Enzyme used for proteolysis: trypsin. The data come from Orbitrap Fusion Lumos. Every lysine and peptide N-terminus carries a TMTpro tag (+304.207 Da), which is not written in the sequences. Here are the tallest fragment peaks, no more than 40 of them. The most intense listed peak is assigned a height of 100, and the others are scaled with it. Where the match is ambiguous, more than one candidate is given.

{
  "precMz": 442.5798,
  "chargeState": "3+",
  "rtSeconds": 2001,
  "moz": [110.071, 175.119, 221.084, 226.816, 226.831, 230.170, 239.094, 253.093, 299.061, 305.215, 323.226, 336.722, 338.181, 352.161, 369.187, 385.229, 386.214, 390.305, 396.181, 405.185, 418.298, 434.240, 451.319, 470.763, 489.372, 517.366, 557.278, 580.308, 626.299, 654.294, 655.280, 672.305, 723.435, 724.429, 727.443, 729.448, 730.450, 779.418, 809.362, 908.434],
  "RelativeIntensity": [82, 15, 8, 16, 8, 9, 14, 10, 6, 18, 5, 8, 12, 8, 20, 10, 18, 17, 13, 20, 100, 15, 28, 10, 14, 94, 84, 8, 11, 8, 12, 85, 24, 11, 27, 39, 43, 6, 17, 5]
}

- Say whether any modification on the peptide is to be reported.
  Modified: yes (deamidation on N4).

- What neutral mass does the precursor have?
  With 1.00728 as the proton mass, (m/z − 1.00728) × 3 = 1324.718 Da.

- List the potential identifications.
  LVHN[Deamidated]GNPNR (99%)

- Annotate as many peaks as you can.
  418.298	b1
517.366	b2
672.305	y6
557.278	y5
110.071	Imm-H
405.185	y7++
369.187	y3-NH3
386.214	y3
305.215	tag ion
390.305	a1
809.362	y7
175.119	y1
489.372	a2
655.280	y6-NH3
385.229	b4++
470.763	b6++
253.093	int(HN[Deamidated])
352.161	int(VHN[Deamidated])
908.434	y8

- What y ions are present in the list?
  y1, y3, y5, y6, y7 and y8.

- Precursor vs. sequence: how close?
  The calculated m/z comes out at 442.5797, for an error of +0.3 ppm.

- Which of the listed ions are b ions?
  b1, b2, b4 and b6.

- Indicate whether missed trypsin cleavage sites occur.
  No, none.